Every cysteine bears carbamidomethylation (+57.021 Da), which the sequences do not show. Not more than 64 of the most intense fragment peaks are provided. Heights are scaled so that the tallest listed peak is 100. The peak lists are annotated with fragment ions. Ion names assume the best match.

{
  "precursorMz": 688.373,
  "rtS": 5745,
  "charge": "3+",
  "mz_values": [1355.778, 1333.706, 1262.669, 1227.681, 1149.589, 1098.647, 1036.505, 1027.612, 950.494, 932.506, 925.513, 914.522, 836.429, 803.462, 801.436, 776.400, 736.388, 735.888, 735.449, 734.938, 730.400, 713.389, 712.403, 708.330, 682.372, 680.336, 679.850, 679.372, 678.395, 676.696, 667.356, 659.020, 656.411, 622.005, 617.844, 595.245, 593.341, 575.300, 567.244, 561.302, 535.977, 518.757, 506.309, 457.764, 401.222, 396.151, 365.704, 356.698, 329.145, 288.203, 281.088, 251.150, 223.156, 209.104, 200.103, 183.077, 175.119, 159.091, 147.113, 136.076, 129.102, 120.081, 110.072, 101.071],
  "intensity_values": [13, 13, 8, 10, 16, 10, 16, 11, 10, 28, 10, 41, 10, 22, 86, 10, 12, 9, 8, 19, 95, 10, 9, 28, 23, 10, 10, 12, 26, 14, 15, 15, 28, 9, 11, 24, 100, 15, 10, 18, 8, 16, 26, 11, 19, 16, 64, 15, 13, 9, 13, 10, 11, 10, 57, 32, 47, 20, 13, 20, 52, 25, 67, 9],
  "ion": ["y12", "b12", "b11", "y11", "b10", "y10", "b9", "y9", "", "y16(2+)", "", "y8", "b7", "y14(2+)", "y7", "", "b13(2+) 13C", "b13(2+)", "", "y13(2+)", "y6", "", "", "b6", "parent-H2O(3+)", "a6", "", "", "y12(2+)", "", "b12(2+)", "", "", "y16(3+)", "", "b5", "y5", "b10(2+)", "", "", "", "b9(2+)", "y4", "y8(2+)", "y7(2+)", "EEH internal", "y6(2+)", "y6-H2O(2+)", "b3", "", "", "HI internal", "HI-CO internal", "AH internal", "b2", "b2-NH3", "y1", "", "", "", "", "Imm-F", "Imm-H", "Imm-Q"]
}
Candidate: AQEEHIKEALLAHSFLAR (prob. 99%)
PTMs: none; Molecular formula: C92H147N27O27; Monoisotopic mass: 2062.0960 Da; From protein: Transmembrane protein 143 (Tmem143, Q8VD26); Neutral mass: 2062.097 Da

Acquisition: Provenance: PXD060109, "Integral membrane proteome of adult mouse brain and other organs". The material is from Mus musculus. Digested with trypsin.